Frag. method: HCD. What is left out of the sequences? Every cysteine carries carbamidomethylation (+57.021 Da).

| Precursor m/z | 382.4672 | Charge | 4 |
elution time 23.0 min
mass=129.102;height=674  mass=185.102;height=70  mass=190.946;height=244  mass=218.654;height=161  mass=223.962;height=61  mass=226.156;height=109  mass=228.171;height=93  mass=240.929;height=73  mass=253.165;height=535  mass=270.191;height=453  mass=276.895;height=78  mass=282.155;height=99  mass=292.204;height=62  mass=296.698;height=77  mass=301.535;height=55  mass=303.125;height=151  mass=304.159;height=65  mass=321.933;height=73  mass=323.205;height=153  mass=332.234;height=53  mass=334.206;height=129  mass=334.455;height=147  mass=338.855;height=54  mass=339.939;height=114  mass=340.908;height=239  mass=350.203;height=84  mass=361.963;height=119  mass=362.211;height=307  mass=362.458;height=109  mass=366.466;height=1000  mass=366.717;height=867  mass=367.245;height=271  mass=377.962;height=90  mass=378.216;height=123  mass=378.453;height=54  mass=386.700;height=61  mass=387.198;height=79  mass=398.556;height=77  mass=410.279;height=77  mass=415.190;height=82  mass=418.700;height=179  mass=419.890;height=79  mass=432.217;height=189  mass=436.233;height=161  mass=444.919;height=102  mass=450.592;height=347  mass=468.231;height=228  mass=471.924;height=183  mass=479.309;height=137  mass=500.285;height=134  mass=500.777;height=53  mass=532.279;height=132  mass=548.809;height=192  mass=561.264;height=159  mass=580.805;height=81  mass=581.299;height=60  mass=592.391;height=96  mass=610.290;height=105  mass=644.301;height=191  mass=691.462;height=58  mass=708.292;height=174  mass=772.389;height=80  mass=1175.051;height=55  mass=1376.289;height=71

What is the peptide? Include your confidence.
{"LRPPKVKM[Oxidation]EQRE": 0.99}

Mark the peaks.
304.16 y2; 432.22 y3; 561.26 y4; 708.29 y5; 418.70 y6++; 468.23 y7++; 532.28 y8++; 580.81 y9++; 419.89 y10+++; 471.92 y11+++; 270.19 b2; 367.25 b3; 592.39 b5; 296.70 b5++; 691.46 b6; 410.28 b7++; 415.19 y3-NH3; 644.30 y5-CH4SO; 772.39 y6-CH4SO; 386.70 y6-CH4SO++; 436.23 y7-CH4SO++; 548.81 y9-CH4SO++; 253.17 b2-NH3; 366.47 precursor-CH4SO++++; 377.96 precursor-H2O++++; 323.21 internal-PPK; 479.31 internal-RPPK; 366.72 precursor-CH4SO++++ 13C; 378.22 precursor-H2O++++ 13C

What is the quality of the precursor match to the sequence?
theoretical_mz=382.4672; error=-0.1 ppm.

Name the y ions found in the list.
y2, y3, y4, y5, y6, y7, y8, y9, y10 and y11.